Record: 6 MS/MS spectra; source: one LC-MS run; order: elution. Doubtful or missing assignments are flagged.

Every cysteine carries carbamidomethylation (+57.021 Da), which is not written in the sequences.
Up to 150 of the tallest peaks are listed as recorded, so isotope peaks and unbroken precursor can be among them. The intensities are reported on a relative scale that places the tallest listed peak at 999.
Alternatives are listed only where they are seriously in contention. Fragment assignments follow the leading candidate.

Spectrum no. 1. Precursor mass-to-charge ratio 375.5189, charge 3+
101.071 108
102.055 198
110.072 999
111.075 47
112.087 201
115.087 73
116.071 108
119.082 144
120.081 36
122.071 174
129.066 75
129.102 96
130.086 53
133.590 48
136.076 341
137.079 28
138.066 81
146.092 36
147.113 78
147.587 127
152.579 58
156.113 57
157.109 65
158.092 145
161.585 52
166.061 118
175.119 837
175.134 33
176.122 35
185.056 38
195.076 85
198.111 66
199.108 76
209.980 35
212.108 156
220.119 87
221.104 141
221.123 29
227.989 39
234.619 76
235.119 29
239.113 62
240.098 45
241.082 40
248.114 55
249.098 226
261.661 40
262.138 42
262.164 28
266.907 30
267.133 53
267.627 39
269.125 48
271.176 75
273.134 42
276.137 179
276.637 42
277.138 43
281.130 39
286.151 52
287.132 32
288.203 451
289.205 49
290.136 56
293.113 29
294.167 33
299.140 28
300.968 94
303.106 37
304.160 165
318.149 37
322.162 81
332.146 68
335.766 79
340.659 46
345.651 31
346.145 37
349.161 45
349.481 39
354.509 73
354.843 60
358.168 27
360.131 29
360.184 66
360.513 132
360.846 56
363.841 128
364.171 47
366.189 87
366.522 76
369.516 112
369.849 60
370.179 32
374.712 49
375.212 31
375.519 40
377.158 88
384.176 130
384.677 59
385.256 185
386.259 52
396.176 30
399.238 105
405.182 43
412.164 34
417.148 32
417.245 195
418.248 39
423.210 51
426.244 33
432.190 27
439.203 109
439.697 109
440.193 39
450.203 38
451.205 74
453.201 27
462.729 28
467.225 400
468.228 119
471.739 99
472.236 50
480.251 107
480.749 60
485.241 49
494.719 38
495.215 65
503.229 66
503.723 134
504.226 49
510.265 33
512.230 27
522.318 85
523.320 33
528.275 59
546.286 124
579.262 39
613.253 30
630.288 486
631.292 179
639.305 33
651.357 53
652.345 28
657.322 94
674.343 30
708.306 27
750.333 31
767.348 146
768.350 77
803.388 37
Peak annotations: 175.119 -> y1; 288.203 -> y2; 417.245 -> y3; 546.286 -> y4; 674.343 -> y5; 803.388 -> y6; 480.251 -> y7^2; 166.061 -> b1; 322.162 -> b2; 161.585 -> b2^2; 451.205 -> b3; 579.262 -> b4; 290.136 -> b4^2; 708.306 -> b5; 157.109 -> y1-H2O; 158.092 -> y1-NH3; 271.176 -> y2-NH3; 399.238 -> y3-H2O; 528.275 -> y4-H2O; 657.322 -> y5-NH3; 471.739 -> y7-NH3^2; 152.579 -> b2-H2O^2; 281.130 -> b4-H2O^2; 345.651 -> b5-H2O^2; 346.145 -> b5-NH3^2; 138.066 -> a1; 294.167 -> a2; 423.210 -> a3; 369.516 -> prec-H2O^3; 375.519 -> prec^3; 101.071 -> immonium Q; 102.055 -> immonium E; 110.072 -> immonium H; 112.087 -> immonium R-NH3; 111.075 -> immonium H isotope; 176.122 -> y1 isotope; 289.205 -> y2 isotope; 369.849 -> prec-H2O^3 isotope; 418.248 -> y3 isotope; 472.236 -> y7-NH3^2 isotope; 480.749 -> y7^2 isotope
Candidate sequences:
1. [+27.9949]-HREQEELR [90%]
Explained intensity: 39%; Protein: Paraspeckle component 1 (PSPC1, Q8WXF1); Order taken from the database: none

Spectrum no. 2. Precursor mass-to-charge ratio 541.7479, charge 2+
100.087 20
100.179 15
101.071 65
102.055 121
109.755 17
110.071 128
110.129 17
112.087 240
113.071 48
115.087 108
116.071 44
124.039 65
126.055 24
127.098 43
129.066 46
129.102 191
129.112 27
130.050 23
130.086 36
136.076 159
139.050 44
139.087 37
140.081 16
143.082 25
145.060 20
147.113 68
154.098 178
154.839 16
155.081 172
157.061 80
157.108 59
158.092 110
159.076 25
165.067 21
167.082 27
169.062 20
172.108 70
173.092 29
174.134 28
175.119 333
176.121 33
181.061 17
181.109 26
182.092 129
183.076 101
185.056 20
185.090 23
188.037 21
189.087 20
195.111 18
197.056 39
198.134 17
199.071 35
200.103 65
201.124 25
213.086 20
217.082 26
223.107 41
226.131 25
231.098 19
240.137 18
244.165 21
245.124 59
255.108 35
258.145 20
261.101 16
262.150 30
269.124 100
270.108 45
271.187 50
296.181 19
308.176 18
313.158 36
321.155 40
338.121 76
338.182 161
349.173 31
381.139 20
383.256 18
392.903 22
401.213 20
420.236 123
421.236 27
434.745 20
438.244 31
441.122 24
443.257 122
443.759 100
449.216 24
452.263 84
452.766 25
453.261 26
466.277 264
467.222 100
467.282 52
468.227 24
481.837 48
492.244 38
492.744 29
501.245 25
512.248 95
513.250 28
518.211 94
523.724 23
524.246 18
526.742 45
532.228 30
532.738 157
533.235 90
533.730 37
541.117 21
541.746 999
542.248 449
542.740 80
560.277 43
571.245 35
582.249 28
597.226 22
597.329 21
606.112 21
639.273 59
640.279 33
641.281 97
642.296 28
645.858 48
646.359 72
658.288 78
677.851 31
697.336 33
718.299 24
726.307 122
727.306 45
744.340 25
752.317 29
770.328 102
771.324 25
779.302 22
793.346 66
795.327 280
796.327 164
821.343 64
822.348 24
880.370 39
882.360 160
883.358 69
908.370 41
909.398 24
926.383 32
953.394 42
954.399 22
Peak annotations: 175.119 -> y1; 262.150 -> y2; 512.248 -> y4; 641.281 -> y5; 770.328 -> y6; 157.061 -> b1; 313.158 -> b2; 571.245 -> b4; 658.288 -> b5; 821.343 -> b6; 908.370 -> b7; 157.108 -> y1-H2O; 158.092 -> y1-NH3; 245.124 -> y2-NH3; 752.317 -> y6-H2O; 909.398 -> y7-NH3; 129.066 -> a1; 793.346 -> a6; 880.370 -> a7; 532.738 -> prec-H2O^2; 541.746 -> prec^2; 101.071 -> immonium Q; 102.055 -> immonium E; 112.087 -> immonium R-NH3; 129.112 -> immonium R; 136.076 -> immonium Y; 176.121 -> y1 isotope; 513.250 -> y4 isotope; 533.235 -> prec-H2O^2 isotope; 542.248 -> prec^2 isotope; 771.324 -> y6 isotope; 822.348 -> b6 isotope
Candidate sequences:
1. [+27.9949]-QREESYSR [85%]
Explained intensity: 39%; Protein: Splicing factor, proline- and glutamine-rich (SFPQ, P23246); Order taken from the database: none

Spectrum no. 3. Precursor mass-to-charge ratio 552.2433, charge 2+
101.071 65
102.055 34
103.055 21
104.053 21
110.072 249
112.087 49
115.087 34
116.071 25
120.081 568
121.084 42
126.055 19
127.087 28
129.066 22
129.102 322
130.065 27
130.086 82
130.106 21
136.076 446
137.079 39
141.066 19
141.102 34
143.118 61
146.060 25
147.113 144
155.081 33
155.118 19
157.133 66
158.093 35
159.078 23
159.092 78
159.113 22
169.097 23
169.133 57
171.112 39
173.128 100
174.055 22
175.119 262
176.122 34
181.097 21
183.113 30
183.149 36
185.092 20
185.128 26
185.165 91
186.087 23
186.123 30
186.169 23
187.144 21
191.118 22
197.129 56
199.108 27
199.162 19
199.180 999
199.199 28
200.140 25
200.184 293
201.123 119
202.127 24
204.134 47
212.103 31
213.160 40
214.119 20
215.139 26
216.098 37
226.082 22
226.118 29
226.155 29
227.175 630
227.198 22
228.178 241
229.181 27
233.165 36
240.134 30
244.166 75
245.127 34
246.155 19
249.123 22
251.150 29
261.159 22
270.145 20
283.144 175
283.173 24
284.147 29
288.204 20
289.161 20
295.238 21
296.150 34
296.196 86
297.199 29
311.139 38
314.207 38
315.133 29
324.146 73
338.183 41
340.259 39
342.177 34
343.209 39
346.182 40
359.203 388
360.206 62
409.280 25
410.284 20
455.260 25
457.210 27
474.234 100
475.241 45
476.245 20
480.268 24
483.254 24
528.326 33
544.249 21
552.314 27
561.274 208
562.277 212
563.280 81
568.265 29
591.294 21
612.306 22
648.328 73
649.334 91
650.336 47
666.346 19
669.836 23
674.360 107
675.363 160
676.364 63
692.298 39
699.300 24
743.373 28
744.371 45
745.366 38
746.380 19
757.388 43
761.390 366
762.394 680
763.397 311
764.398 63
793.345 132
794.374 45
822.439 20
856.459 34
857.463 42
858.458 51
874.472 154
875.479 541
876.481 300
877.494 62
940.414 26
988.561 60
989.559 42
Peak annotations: 175.119 -> y1; 359.203 -> y3; 474.234 -> y4; 692.298 -> y5; 793.345 -> y6; 940.414 -> y7; 311.139 -> b2; 158.093 -> y1-NH3; 245.127 -> y2-NH3; 342.177 -> y3-NH3; 283.144 -> a2; 112.087 -> immonium R-NH3; 120.081 -> immonium F; 136.076 -> immonium Y; 159.092 -> immonium W; 121.084 -> immonium F isotope; 137.079 -> immonium Y isotope; 176.122 -> y1 isotope; 284.147 -> a2 isotope; 360.206 -> y3 isotope; 475.241 -> y4 isotope; 476.245 -> y4 2nd isotope
Candidate sequences:
1. YFTW[+31.9898]DPSR [75%]

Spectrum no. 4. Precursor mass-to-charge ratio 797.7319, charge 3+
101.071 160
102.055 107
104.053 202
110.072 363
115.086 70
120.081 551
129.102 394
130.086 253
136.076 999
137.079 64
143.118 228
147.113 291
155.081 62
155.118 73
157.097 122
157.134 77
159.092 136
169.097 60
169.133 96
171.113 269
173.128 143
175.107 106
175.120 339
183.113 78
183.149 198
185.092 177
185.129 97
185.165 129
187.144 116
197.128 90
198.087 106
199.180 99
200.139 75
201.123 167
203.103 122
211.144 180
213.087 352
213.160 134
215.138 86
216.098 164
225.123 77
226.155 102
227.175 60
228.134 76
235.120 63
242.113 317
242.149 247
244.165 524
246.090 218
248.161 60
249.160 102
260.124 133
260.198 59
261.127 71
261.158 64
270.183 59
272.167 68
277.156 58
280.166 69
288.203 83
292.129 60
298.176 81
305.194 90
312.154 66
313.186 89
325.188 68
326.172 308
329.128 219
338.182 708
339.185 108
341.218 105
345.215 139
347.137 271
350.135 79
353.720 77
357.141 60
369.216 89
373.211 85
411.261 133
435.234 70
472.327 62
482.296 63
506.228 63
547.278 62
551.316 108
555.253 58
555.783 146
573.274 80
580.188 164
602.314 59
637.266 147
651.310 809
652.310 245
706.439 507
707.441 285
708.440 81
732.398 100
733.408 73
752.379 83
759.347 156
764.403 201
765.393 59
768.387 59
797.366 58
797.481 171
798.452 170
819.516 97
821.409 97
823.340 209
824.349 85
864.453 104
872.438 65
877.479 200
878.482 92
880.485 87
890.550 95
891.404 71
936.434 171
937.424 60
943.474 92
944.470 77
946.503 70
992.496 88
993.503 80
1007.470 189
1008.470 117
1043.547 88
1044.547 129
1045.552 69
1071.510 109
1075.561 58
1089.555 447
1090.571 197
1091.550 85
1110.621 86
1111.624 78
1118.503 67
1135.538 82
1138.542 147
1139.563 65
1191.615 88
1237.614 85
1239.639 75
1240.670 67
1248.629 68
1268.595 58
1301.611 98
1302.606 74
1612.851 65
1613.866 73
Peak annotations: 175.120 -> y1; 338.182 -> y2; 651.310 -> y5; 764.403 -> y6; 877.479 -> y7; 992.496 -> y8; 1089.555 -> y9; 171.113 -> b2; 821.409 -> b8; 1138.542 -> b11; 1301.611 -> b12; 1007.470 -> b10-H2O; 1237.614 -> b12-CH4SO; 143.118 -> a2; 244.165 -> a3; 326.172 -> int PDL; 435.234 -> int PTHV; 104.053 -> immonium M; 110.072 -> immonium H; 136.076 -> immonium Y; 137.079 -> immonium Y isotope; 339.185 -> y2 isotope; 652.310 -> y5 isotope; 878.482 -> y7 isotope; 993.503 -> y8 isotope; 1008.470 -> b10-H2O isotope; 1302.606 -> b12 isotope
Candidate sequences:
1. LGTDPTHVM[+15.9949]GLYPDLLPTDYR isolated at M+1 [99%]
Explained intensity: 33%; Protein: Vam6/Vps39-like protein (VPS39, Q96JC1); Order taken from the database: L1-G2, T3-V8, M9-L11, P17-D19

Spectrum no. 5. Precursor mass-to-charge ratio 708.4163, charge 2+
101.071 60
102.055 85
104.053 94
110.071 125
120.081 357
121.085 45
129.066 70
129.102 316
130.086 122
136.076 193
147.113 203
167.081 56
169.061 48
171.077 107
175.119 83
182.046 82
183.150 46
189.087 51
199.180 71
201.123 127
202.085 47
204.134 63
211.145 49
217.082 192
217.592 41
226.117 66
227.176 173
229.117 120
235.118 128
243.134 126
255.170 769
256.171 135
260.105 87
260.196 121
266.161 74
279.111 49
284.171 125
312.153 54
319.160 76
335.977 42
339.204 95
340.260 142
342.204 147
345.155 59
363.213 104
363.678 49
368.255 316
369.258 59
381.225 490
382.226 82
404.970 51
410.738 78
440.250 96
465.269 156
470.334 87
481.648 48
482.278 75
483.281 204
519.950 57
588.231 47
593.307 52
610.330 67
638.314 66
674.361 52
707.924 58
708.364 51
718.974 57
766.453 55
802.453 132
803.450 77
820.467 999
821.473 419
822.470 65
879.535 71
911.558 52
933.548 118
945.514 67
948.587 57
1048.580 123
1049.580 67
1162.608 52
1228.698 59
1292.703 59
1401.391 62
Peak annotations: 147.113 -> y1; 284.171 -> y2; 381.225 -> y3; 610.330 -> y5; 820.467 -> y7; 410.738 -> y7^2; 933.548 -> y8; 1048.580 -> y9; 255.170 -> b2; 368.255 -> b3; 483.281 -> b4; 129.102 -> y1-H2O; 130.086 -> y1-NH3; 266.161 -> y2-H2O; 363.213 -> y3-H2O; 593.307 -> y5-NH3; 802.453 -> y7-H2O; 465.269 -> b4-H2O; 227.176 -> a2; 340.260 -> a3; 183.150 -> int IP-CO; 201.123 -> int LD-CO; 211.145 -> int IP; 229.117 -> int LD; 235.118 -> int PH; 339.204 -> int PLQ; 342.204 -> int LLD; 440.250 -> int PLQT; 674.361 -> int PLQTPH; 101.071 -> immonium Q; 110.071 -> immonium H; 256.171 -> b2 isotope; 369.258 -> b3 isotope; 382.226 -> y3 isotope; 803.450 -> y7-H2O isotope; 821.473 -> y7 isotope; 822.470 -> y7 2nd isotope; 1049.580 -> y9 isotope
Candidate sequences:
1. [+27.9949]-LLLDIPLQTPHK [85%]
Explained intensity: 65%; Order taken from the database: L1-L2, P6-L7, Q8-T9

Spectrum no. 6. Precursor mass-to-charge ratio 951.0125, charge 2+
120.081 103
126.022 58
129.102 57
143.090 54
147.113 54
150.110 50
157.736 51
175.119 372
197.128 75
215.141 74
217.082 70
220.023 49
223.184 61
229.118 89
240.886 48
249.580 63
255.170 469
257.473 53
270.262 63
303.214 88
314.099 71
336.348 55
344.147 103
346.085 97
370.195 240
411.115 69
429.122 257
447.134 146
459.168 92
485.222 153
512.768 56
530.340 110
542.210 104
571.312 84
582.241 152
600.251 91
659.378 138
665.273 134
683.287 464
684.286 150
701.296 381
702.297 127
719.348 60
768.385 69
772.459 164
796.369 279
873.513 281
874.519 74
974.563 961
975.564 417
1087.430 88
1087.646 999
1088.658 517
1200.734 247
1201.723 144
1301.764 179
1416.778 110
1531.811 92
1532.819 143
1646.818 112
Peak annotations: 175.119 -> y1; 303.214 -> y2; 530.340 -> y4; 659.378 -> y5; 772.459 -> y6; 873.513 -> y7; 974.563 -> y8; 1087.646 -> y9; 1200.734 -> y10; 1301.764 -> y11; 1416.778 -> y12; 1531.811 -> y13; 255.170 -> b2; 370.195 -> b3; 485.222 -> b4; 600.251 -> b5; 701.296 -> b6; 582.241 -> b5-H2O; 683.287 -> b6-H2O; 796.369 -> b7-H2O; 217.082 -> int DT; 229.118 -> int LD; 344.147 -> int LDD; 346.085 -> int DDD; 447.134 -> int DDDT; 459.168 -> int LDDD; 684.286 -> b6-H2O isotope; 702.297 -> b6 isotope; 874.519 -> y7 isotope; 975.564 -> y8 isotope; 1088.658 -> y9 isotope; 1532.819 -> y13 isotope
Candidate sequences:
1. [+27.9949]-ILDDDTIITTLENLKR [90%]
Explained intensity: 78%; Protein: Cytoplasmic dynein 1 heavy chain 1 (DYNC1H1, Q14204); Order taken from the database: I1-L2, N13-L14

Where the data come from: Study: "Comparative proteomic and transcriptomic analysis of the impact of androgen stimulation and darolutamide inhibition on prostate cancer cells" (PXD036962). The sample under study is from Homo sapiens. Sample conditions: strain: VCaP; material: prostate cancer cell line. Protein cleavage by trypsin. Instrument and fragmentation method: Q Exactive Plus, HCD.